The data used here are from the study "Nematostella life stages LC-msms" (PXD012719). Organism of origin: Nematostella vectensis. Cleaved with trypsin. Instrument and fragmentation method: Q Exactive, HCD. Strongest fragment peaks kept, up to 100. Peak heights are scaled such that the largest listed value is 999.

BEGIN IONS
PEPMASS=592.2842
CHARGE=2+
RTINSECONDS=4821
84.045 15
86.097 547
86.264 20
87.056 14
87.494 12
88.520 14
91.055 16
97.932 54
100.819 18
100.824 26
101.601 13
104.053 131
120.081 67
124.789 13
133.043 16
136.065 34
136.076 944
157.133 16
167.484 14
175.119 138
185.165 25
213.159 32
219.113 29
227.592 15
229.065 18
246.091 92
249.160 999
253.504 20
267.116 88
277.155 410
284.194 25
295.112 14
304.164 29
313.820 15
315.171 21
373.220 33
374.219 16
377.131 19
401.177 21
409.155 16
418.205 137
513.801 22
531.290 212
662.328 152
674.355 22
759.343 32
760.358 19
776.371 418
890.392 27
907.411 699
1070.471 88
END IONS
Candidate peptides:
  LYMNMLNER - 99%
Modified residues: none
Elemental formula: C50H82N14O15S2
Backbone bonds with an ion: 8 of 8
From protein: Uncharacterized protein (NEMVEDRAFT_v1g247512, A7SUN8)
Protein positions: 269-277
Measured neutral mass: 1182.554 Da
Order taken from the database: none
Fragment ions: 249.160 a2, 136.076 imm(Y), 907.411 y7, 86.097 imm(L/I), 776.371 y6, 277.155 b2, 531.290 y4, 662.328 y5, 175.119 y1, 418.205 y3, 104.053 imm(M), 246.091 internal MN, 1070.471 y8, 267.116 internal YM-CO, 759.343 y6-NH3, 304.164 y2, 890.392 y7-NH3, 401.177 y3-NH3, 377.131 internal MNM, 409.155 internal YMN, 84.045 imm(E-H2O), 295.112 internal YM, 87.056 imm(N)